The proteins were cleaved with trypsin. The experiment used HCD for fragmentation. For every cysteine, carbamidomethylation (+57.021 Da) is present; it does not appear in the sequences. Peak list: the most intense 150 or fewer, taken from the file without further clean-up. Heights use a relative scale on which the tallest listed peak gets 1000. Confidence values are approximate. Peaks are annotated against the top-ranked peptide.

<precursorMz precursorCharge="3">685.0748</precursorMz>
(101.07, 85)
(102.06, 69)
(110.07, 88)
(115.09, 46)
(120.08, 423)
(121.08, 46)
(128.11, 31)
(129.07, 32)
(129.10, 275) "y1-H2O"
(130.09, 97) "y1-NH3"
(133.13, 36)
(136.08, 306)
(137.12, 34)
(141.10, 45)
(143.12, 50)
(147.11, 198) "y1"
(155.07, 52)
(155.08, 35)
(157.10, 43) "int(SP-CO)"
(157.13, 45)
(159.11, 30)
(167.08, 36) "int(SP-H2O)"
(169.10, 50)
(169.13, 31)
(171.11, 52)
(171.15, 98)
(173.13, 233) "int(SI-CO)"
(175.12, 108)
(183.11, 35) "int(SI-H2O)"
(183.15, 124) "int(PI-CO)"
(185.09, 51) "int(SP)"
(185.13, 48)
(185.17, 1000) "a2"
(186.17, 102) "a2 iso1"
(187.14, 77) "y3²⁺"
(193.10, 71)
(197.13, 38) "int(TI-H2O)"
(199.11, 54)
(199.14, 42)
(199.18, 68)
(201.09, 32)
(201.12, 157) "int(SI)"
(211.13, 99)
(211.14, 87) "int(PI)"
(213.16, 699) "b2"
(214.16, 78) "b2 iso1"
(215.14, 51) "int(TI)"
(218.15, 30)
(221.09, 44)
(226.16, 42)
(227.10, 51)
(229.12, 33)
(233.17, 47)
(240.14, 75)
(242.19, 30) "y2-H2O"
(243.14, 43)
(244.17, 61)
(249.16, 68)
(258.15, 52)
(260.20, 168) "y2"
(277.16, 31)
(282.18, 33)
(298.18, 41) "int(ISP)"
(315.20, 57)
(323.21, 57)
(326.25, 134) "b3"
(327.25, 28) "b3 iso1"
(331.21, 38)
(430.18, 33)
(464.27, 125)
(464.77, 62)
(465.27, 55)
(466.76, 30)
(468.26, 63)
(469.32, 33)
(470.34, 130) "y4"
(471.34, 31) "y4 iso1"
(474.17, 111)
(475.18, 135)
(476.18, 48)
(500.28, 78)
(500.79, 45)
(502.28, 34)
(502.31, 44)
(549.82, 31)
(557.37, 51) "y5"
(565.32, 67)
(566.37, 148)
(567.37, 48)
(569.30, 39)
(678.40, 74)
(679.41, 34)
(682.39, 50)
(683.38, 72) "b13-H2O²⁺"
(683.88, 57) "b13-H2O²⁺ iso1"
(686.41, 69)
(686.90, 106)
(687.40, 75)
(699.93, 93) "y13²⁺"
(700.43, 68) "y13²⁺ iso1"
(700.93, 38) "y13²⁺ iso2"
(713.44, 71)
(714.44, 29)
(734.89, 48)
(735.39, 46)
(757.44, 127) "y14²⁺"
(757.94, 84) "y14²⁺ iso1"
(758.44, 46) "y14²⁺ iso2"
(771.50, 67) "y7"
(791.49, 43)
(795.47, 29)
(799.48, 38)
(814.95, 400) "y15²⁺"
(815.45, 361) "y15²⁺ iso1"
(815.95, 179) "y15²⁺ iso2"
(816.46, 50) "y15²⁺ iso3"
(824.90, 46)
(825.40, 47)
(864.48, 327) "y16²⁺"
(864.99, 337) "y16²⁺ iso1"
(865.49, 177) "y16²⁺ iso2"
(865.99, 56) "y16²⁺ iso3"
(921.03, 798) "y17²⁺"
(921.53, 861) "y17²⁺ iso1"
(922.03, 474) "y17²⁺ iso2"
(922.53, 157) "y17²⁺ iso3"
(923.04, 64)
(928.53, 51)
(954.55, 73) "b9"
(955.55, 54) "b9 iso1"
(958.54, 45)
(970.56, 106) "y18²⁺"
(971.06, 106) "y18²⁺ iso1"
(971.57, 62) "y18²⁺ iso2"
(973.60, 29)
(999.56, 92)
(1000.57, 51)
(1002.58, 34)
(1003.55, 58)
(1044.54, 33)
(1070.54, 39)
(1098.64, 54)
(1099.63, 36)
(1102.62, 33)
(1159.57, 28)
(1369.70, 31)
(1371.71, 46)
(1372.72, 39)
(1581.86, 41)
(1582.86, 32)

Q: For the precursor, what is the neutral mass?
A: It comes to 2052.203 Da, via (m/z − 1.00728) × 3.

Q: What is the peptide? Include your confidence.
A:
#1 IVLVDDSIVRGN[Deamidated]TISPIIK (99%)

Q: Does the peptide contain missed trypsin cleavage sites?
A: The count is 1, after R10.

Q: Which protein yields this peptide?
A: Amidophosphoribosyltransferase (PPAT, Q06203), residues 385 to 403.

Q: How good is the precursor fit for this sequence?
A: Theoretical m/z 685.0683; mass error +9.5 ppm.